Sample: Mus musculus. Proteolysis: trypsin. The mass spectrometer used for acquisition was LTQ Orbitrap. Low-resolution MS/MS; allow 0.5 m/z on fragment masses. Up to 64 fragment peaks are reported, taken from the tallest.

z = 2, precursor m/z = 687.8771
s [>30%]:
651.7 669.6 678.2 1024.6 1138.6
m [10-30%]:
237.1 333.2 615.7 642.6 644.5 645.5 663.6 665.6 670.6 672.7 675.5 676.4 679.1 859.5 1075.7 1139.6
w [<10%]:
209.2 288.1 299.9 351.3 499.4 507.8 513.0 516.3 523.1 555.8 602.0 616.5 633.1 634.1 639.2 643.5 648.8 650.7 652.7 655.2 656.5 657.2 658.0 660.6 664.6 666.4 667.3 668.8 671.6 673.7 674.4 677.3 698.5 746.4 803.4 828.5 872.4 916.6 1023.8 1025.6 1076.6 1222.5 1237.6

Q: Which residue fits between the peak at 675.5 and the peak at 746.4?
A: The gap comes to 70.9. The residue that fits is alanine (A), residue mass 71.0.

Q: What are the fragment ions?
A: 209.2 = a2 | 237.1 = b2 | 333.2 = b3-H2O | 351.3 = b3 | 513.0 = y9++ | 516.3 = y4 | 675.5 = b6 | 676.4 = b6 iso1 | 746.4 = b7 | 828.5 = y7 | 859.5 = b8 | 1024.6 = y9 | 1025.6 = y9 iso1 | 1075.7 = b10 | 1076.6 = b10 iso1 | 1138.6 = y10 | 1139.6 = y10 iso1 | 1222.5 = b11 | 1237.6 = y11

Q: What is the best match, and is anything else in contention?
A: HVNPVQALSEFK[Label:13C(6)] - confident

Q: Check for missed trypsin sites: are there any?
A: There are none.